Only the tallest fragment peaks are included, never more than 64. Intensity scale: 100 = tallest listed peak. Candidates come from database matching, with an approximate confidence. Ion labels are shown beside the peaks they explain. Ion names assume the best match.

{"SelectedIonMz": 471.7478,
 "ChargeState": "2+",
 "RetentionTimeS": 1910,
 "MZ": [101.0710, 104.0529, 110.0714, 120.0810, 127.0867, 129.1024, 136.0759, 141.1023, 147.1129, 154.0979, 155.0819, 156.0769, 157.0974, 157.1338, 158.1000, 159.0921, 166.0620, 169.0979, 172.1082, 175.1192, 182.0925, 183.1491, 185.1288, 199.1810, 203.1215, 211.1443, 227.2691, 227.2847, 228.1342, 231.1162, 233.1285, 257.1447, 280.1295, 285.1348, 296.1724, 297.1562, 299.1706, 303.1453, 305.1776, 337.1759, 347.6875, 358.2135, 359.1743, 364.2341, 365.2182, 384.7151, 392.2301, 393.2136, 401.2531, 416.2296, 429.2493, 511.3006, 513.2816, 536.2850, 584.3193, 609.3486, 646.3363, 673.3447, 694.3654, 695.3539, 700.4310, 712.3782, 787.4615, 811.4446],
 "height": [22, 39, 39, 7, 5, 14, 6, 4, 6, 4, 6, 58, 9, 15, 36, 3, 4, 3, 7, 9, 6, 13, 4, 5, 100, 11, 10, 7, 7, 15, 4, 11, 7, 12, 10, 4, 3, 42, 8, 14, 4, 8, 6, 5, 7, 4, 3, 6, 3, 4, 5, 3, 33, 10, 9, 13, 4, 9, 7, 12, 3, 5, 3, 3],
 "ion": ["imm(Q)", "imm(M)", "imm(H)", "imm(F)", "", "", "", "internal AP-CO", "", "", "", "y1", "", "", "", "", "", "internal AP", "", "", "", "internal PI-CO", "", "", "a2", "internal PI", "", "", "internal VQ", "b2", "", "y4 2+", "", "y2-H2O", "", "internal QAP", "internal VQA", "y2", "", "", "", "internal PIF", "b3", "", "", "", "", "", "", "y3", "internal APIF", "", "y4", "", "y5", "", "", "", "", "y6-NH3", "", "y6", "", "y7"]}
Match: MVQAPIFH
Posterior probability: 99%
Modified residues: none; Chemical formula: C44H67N11O10S; Bonds covered: 7 of 7; Neutral mass: 941.481 Da; Specificity: one end was not made by the enzyme; Order taken from the database: none

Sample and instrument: The proteins had been digested by trypsin. The experiment used HCD for fragmentation.